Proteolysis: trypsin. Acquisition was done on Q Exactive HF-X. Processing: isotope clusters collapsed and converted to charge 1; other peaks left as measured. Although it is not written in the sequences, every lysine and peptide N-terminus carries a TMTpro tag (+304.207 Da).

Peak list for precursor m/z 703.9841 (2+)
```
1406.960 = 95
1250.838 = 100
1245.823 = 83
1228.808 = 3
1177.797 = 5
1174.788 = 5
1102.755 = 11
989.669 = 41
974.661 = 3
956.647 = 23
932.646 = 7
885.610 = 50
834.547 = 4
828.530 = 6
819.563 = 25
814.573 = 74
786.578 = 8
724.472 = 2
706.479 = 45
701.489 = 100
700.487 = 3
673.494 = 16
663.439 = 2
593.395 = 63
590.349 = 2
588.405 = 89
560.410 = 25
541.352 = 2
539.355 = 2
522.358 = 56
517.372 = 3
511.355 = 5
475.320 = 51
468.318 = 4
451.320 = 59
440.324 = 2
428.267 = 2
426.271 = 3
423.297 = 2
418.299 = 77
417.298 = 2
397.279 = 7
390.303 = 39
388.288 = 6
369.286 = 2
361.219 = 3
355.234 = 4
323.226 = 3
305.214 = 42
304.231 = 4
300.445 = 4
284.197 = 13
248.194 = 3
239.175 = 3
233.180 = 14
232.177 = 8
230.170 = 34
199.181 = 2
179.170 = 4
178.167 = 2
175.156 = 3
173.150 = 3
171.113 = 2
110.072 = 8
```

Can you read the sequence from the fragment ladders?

Precursor m/z 703.9841, charge 2+, neutral mass 1405.954 Da.

Starting from water plus a proton (19.018), the y series reads from the C-terminus:
y1 451.320: +432.302 = K(+304.21)
y2 522.358: +71.038 = A
y3 593.395: +71.037 = A
y4 706.479: +113.084 = L/I
y5 819.563: +113.084 = L/I
y6 932.646: +113.083 = L/I
y7 989.669: +57.023 = G
Intact peptide (MH+) less the final y ion: 417.29 = L/I with the terminal +304.21

Here is the b series, read from the N-terminus and starting from a proton (1.007):
b1 418.299: +417.292 = L/I with the terminal +304.21
b2 475.320: +57.021 = G
b3 588.405: +113.085 = L/I
b4 701.489: +113.084 = L/I
b5 814.573: +113.084 = L/I
b6 885.610: +71.037 = A
b7 956.647: +71.037 = A
Subtracting water and the last b ion from MH+: 432.30 = K(+304.21)

Assigned peptide IGLLLAAK, theoretical mass 1405.952 Da. Telling L from I takes more than these masses.

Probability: 99%
Fragment matches:
| m/z | ion |
|---|---|
| 171.113 | int GL |
| 284.197 | int GLL |
| 305.214 | tag ion |
| 390.303 | a1 |
| 397.279 | int GLLL |
| 418.299 | b1 |
| 451.320 | y1 |
| 475.320 | b2 |
| 522.358 | y2 |
| 560.410 | a3 |
| 588.405 | b3 |
| 593.395 | y3 |
| 673.494 | a4 |
| 701.489 | b4 |
| 706.479 | y4 |
| 786.578 | a5 |
| 814.573 | b5 |
| 819.563 | y5 |
| 885.610 | b6 |
| 932.646 | y6 |
| 956.647 | b7 |
| 989.669 | y7 |
| 1406.960 | precursor |